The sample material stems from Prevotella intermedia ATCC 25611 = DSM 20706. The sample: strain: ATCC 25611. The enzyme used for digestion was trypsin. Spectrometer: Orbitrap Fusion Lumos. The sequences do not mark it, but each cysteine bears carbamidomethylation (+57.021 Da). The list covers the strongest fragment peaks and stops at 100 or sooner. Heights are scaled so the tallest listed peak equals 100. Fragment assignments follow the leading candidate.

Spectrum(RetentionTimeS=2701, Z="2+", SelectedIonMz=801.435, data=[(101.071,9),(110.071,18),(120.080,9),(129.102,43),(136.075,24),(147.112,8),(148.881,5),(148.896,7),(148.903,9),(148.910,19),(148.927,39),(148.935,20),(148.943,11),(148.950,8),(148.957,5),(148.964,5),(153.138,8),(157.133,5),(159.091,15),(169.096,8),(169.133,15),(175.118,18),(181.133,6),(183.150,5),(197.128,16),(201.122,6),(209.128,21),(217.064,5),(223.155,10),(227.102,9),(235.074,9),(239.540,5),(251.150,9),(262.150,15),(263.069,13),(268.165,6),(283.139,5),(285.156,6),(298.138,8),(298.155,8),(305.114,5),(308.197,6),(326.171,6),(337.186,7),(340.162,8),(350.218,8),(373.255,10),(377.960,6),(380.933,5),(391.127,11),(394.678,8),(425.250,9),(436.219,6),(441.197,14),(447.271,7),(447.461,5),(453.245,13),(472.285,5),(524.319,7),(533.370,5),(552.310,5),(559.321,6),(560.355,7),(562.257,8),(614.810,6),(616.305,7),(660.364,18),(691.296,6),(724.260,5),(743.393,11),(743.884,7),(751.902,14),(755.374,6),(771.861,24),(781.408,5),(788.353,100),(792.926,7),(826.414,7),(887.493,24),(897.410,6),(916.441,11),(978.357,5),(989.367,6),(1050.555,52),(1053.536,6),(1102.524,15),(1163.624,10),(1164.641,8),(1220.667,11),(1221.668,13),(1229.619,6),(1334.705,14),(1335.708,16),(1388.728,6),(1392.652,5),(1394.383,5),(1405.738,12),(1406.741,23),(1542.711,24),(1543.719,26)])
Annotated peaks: 175.118 y1, 373.255 y3, 559.321 y5, 660.364 y6, 887.493 y8, 1050.555 y9, 1220.667 y11, 1334.705 y12, 1405.738 y13, 751.902 y14(2+), 197.128 b2, 268.165 b3, 552.310 b6, 1229.619 b12, 1388.728 y13-NH3, 743.393 y14-NH3(2+), 169.133 a2, 524.319 a6, 792.926 p-NH3(2+), 283.139 PAN internal, 285.156 NGI internal, 340.162 PANG internal, 453.245 PANGI internal, 616.305 PANGIY internal, 136.075 immonium Y, 1221.668 y11+i, 1335.708 y12+i
Interpretation: VPANGIYNLTADVVR, probability 0.99
Modifications: none | Theoretical neutral mass: 1600.8573 Da | Explained intensity: 30% | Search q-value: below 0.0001 | Precursor neutral mass: 1600.855 Da
Apparently also in the isolation window: M(ox)DQSM(ox)VTDYPLVHIPEVDWKPENGESR/4 at m/z 801.87, with 262.150 y2, 263.069 b2, 391.127 b3, 562.257 y5, 691.296 y6, 724.260 b6, 788.353 y7, 916.441 y8, 1102.524 y9, 1542.711 y13